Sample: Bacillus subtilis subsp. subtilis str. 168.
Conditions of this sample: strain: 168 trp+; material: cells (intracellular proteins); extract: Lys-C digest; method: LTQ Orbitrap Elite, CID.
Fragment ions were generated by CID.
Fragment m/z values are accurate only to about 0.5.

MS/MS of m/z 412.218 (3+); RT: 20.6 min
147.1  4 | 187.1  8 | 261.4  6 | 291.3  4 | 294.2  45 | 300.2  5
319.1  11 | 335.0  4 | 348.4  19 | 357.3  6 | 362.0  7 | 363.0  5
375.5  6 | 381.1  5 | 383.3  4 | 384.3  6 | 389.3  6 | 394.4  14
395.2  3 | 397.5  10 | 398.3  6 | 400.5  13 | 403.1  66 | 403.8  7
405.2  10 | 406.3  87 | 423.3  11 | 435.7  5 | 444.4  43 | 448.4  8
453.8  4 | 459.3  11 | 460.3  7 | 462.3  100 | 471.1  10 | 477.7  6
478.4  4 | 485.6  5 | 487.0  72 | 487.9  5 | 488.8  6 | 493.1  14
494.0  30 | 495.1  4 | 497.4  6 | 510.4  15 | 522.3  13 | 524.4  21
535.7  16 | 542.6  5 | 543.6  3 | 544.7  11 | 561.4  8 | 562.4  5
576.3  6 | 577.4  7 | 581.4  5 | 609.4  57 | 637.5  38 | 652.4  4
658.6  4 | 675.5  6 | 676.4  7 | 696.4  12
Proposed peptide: QLREAN[Deamidated]VEFK, probability 95%
PTMs: deamidation on N6 | Elemental formula: C54H87N15O18 | Calculated monoisotopic mass: 1233.6354 Da | Explained intensity: 30% | Protein match: Large ribosomal subunit protein uL10 (rplJ, P42923) | Protein positions: 44-53 | Protein's organism: Bacillus subtilis | Order not fixed by the main ion series: Q1-L2, R3-A5
Peak assignments:
147.1	y1
294.2	y2
319.1	y5²⁺
348.4	b6-H2O²⁺
405.2	y3-H2O
423.3	y3
462.3	b8-H2O²⁺
471.1	b8²⁺
497.4	y8²⁺
510.4	b4-NH3
522.3	y4
544.7	b9²⁺ or y9-H2O²⁺
637.5	y5